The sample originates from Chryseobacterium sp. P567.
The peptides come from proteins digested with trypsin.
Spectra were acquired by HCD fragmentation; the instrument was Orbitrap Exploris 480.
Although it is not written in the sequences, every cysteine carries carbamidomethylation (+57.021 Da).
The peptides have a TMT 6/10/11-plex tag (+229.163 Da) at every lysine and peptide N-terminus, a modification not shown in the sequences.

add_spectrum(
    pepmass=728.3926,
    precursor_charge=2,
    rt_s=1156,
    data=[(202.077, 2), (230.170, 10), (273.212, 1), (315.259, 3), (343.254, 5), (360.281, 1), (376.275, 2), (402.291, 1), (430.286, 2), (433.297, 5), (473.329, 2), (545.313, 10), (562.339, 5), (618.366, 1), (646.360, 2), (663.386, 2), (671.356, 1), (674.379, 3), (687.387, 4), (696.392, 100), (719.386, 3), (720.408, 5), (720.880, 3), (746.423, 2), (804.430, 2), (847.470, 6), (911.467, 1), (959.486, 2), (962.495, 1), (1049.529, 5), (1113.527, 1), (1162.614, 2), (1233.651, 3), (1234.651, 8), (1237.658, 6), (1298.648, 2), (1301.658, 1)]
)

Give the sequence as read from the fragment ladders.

With a charge of 2+, the precursor at m/z 728.3926 amounts to 1454.771 Da as a neutral molecule.

Reading the y ions from the C-terminus, with water plus a proton (19.018) as the start:
y1 376.275: +357.257 = K(+229.16)
y2 433.297: +57.022 = G
y3 562.339: +129.042 = E
y4 663.386: +101.047 = T
y6 911.467: +248.081 = maybe M(+15.99) + T; order not shown
y8 1113.527: +202.060 = maybe A + M, or D + S; order not shown
Spacing between the final y ion and MH+: 342.25 = L/I with the terminal +229.16

b series (read from the N-terminus; start 1.007, a proton):
b1 343.254: +342.247 = L/I with the terminal +229.16
b2 430.286: +87.032 = S
b3 545.313: +115.027 = D
b4 646.360: +101.047 = T

Between the cleavages of b 646.360 and y 663.386, by the precursor mass: 147.04 = M(+15.99)

With a calculated mass of 1454.769 Da, LSDTM(+15.99)TEGK is the matched peptide. Note that the steps do not separate L from I.

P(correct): 0.99
Marked peaks: [(376.275, "y1"), (433.297, "y2"), (562.339, "y3"), (663.386, "y4"), (911.467, "y6"), (1113.527, "y8"), (343.254, "b1"), (430.286, "b2"), (545.313, "b3"), (646.360, "b4"), (746.423, "y5-CH4SO"), (847.470, "y6-CH4SO"), (962.495, "y7-CH4SO"), (1049.529, "y8-CH4SO"), (959.486, "b7-CH4SO"), (315.259, "a1"), (402.291, "a2"), (618.366, "a4"), (696.392, "prec-CH4SO²⁺"), (719.386, "prec-H2O²⁺"), (230.170, "tag ion")]